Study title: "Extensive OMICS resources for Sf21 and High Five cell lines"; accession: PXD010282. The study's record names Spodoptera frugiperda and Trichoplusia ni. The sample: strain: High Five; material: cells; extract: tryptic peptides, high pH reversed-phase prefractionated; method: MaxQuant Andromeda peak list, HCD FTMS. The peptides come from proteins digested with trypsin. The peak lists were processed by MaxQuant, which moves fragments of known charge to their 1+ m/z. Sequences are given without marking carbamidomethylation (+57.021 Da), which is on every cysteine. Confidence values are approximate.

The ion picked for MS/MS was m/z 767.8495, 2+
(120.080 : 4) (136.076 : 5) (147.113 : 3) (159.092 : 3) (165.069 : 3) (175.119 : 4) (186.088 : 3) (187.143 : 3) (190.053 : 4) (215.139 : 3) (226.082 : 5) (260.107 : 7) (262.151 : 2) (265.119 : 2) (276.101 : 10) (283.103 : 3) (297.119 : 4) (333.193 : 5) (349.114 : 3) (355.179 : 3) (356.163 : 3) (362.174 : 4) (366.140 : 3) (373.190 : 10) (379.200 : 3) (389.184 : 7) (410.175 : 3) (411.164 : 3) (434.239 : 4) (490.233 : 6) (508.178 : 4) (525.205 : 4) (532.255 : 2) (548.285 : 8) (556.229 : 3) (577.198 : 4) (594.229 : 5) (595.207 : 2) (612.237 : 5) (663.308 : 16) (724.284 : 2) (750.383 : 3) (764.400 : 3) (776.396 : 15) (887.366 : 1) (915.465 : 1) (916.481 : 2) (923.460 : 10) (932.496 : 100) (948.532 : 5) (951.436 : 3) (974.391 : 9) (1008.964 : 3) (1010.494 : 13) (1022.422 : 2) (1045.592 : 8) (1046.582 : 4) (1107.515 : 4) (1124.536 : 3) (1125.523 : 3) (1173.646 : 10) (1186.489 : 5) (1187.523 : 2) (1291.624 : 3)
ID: [Gln->pyro-Glu]-QNANNSFIDNTWK
Confidence in the match: 0.99
Modified residues: cyclisation to pyroglutamate on the N-terminus | Chemical formula: C67H95N19O23 | Monoisotopic mass: 1533.6848 Da | Precursor mass error: -0.2 ppm | Matched intensity: 33% | Bonds covered: 11 of 12 | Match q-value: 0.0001 | Measured neutral mass: 1533.684 Da | Residues the ladder does not order: Q1-N2
Ions assigned: Imm-F = 120.080, y1 = 147.113, Imm-W = 159.092, b2 = 226.082, b3 = 297.119, y2 = 333.193, b4 = 411.164, y3 = 434.239, int(FIDN) = 490.233, b5-NH3 = 508.178, b5 = 525.205, y4 = 548.285, b6-H2O = 594.229, b6-NH3 = 595.207, b6 = 612.237, y5 = 663.308, y6 = 776.396, y7 = 923.460, y8 = 1010.494, y9-NH3 = 1107.515, y9 = 1124.536